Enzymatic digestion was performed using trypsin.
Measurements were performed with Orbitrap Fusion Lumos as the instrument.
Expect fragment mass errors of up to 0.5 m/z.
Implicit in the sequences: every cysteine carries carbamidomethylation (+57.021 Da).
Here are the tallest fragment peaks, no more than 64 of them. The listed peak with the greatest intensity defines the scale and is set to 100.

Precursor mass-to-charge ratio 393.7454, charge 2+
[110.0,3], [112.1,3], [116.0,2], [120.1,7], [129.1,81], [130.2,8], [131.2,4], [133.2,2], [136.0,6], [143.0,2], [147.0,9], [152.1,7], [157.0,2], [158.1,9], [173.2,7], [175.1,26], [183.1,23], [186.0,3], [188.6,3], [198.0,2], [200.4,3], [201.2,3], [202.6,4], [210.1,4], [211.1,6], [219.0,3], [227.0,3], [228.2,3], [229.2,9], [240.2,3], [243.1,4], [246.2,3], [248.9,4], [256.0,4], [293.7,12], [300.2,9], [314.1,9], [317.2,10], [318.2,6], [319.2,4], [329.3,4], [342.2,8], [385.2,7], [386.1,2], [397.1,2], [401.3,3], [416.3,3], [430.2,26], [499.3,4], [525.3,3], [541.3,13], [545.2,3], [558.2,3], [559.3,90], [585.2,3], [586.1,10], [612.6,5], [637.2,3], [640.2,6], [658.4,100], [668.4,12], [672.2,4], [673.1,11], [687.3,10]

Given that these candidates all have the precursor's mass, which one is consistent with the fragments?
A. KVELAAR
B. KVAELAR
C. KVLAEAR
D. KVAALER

KVELAAR (A). Matching b and y ions: 10 for A, 8 for B, 8 for C and 7 for D.

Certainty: very high, 99%
Peak identities:
mz,ion
175.1,y1
246.2,y2
317.2,y3
430.2,y4
559.3,y5
658.4,y6
541.3,b5
158.1,y1-NH3
229.2,y2-NH3
300.2,y3-NH3
210.1,b2-H2O
211.1,b2-NH3
329.3,a3